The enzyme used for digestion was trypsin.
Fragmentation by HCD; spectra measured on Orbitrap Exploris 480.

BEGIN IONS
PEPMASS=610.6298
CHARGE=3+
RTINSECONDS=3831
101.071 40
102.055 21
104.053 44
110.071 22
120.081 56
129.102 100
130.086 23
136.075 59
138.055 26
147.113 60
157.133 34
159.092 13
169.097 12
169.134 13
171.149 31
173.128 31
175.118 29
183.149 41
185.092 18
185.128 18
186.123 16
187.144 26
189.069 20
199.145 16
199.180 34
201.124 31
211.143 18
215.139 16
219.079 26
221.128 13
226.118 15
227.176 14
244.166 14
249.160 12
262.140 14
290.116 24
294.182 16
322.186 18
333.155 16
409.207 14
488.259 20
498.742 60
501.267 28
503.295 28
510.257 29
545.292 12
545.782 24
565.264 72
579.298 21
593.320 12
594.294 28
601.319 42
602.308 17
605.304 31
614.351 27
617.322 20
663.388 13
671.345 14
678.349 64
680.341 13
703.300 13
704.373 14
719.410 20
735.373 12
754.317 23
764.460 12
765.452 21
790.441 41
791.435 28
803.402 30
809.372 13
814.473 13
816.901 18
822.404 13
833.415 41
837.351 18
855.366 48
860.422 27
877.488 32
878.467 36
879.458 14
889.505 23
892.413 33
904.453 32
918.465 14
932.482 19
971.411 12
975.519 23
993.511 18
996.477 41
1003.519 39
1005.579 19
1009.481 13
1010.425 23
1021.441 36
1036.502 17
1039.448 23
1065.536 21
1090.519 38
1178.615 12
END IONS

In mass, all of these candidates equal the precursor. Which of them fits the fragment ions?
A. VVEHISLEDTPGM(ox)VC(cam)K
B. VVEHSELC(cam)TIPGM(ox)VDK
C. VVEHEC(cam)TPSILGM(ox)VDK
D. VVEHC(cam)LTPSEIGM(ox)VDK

The answer is VVEHEC(cam)TPSILGM(ox)VDK, option C. Matching b and y ions: 2 for A, 4 for B, 13 for C and 5 for D.

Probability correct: 0.99
Labelled peaks: 129.102: y1-H2O; 565.264: y5; 678.349: y6; 147.113: y1; 855.366: b7; 104.053: Imm-M; 878.467: y8; 1021.441: b9-H2O; 171.149: a2; 594.294: b5; 791.435: y7; 501.267: y5-CH4SO; 614.351: y6-CH4SO; 975.519: y9; 130.086: y1-NH3; 1039.448: b9; 754.317: b6; 110.071: Imm-H; 102.055: Imm-E; 488.259: y9^2; 837.351: b7-H2O; 199.145: b2; 262.140: y2
Further peaks fit a co-eluting peptide: AM(ox)AVEVPADFR, 2+, precursor 611.30. Ions: 175.118: y1; 219.079: b2; 290.116: b3; 322.186: y2; 605.304: y5; 704.373: y6; 833.415: y7; 932.482: y8; 1003.519: y9